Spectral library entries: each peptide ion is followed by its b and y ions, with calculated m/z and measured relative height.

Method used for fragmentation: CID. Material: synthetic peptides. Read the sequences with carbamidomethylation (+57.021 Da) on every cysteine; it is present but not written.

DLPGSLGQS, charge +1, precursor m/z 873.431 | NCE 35
583.309:6 <b6>
640.330:3 <b7>
645.320:100 <y7>
758.404:2 <y8>
768.389:33 <b8>

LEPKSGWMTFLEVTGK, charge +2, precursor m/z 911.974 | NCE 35
404.250:1 <y4>
646.377:1 <y6>
790.911:100 <y14(2+)>
793.445:2 <y7>
855.432:1 <y15(2+)>
894.493:4 <y8>
1025.534:4 <y9>
1177.571:2 <b10>
1211.613:2 <y10>
1268.634:6 <y11>
1355.666:11 <y12>
1419.698:1 <b12>
1518.766:2 <b13>
1580.814:3 <y14>

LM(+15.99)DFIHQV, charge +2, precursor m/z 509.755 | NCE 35
246.145:6 <y2>
248.648:2 <y4(2+)>
261.127:14 <b2>
376.154:17 <b3>
383.204:33 <y3>
387.186:2 <b6(2+)>
451.215:56 <b7(2+)>
453.213:14 <y7(2+)>
496.288:18 <y4>
523.222:9 <b4>
636.306:14 <b5>
643.356:17 <y5>
758.383:100 <y6>
773.365:17 <b6>
901.424:7 <b7>
905.419:8 <y7>

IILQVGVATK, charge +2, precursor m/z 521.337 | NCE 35
227.175:29 <b2>
248.160:3 <y2>
319.198:10 <y3>
340.259:6 <b3>
408.253:25 <y8(2+)>
418.266:6 <y4>
464.795:5 <y9(2+)>
468.318:7 <b4>
475.287:23 <y5>
567.386:14 <b5>
574.356:15 <y6>
624.408:5 <b6>
702.414:23 <y7>
723.476:8 <b7>
794.513:4 <b8>
815.499:100 <y8>
895.561:6 <b9>
928.583:3 <y9>

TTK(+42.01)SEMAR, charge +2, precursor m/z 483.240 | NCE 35
175.119:15 <y1>
203.103:20 <b2>
230.624:1 <b4(2+)>
246.156:9 <y2>
373.208:17 <b3>
377.197:13 <y3>
382.192:100 <y6(2+)>
432.716:22 <y7(2+)>
460.240:8 <b4>
506.239:16 <y4>
589.283:2 <b5>
593.271:77 <y5>
720.323:2 <b6>
763.377:87 <y6>
791.360:5 <b7>
864.424:1 <y7>

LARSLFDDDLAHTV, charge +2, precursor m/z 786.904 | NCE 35
341.230:2 <b3>
356.193:9 <y3>
427.230:3 <y4>
428.262:1 <b4>
516.735:2 <y9(2+)>
540.314:9 <y5>
541.346:5 <b5>
573.277:2 <y10(2+)>
609.312:2 <b11(2+)>
655.341:16 <y6>
677.841:79 <b12(2+)>
688.414:5 <b6>
694.844:3 <y12(2+)>
728.365:100 <b13(2+)>
730.362:1 <y13(2+)>
770.368:13 <y7>
803.441:23 <b7>
885.395:2 <y8>
918.468:21 <b8>
1032.463:2 <y9>
1033.495:31 <b9>
1146.579:13 <b10>
1217.616:68 <b11>
1232.579:3 <y11>
1354.675:3 <b12>

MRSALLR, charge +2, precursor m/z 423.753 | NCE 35
175.119:38 <y1>
288.149:18 <b2>
336.697:1 <b6(2+)>
358.232:13 <y6(2+)>
375.181:4 <b3>
401.287:18 <y3>
446.218:4 <b4>
472.324:12 <y4>
559.302:100 <b5>
672.386:68 <b6>

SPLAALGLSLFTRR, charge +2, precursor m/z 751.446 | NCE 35
298.176:43 <b3>
331.220:3 <y2>
369.213:47 <b4>
432.268:7 <y3>
440.250:67 <b5>
475.283:13 <y8(2+)>
531.825:17 <y9(2+)>
553.334:43 <b6>
567.343:20 <y10(2+)>
579.336:17 <y4>
602.862:33 <y11(2+)>
610.356:23 <b7>
659.404:60 <y12(2+)>
664.390:10 <b13(2+)>
692.420:23 <y5>
707.930:27 <y13(2+)>
723.440:100 <b8>
779.452:23 <y6>
810.472:3 <b9>
892.536:13 <y7>
923.556:3 <b10>
949.558:53 <y8>
1062.642:30 <y9>
1070.625:7 <b11>
1133.679:17 <y10>
1204.716:17 <y11>
1317.800:3 <y12>
1327.773:90 <b13>

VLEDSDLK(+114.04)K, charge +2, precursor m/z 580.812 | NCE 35
213.160:25 <b2>
342.202:7 <b3>
389.251:9 <y2>
457.229:12 <b4>
474.735:15 <y7(2+)>
502.335:13 <y3>
531.277:42 <y8(2+)>
544.261:3 <b5>
617.362:11 <y4>
659.288:5 <b6>
704.394:23 <y5>
772.372:3 <b7>
819.421:45 <y6>
948.463:100 <y7>
1014.510:13 <b8>
1061.547:4 <y8>

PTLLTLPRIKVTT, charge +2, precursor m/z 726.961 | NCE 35
312.192:12 <b3>
425.276:12 <b4>
446.784:1 <b8(2+)>
448.277:3 <y4>
464.303:2 <y8(2+)>
503.326:1 <b9(2+)>
514.827:2 <y9(2+)>
526.324:9 <b5>
561.361:6 <y5>
567.374:20 <b10(2+)>
571.369:5 <y10(2+)>
616.908:67 <b11(2+)>
627.911:21 <y11(2+)>
639.408:21 <b6>
667.432:100 <b12(2+)>
678.435:13 <y12(2+)>
736.460:2 <b7>
814.515:68 <y7>
892.561:4 <b8>
927.599:22 <y8>
1005.646:6 <b9>
1028.646:49 <y9>
1133.740:11 <b10>
1141.730:13 <y10>
1232.809:4 <b11>
1254.814:4 <y11>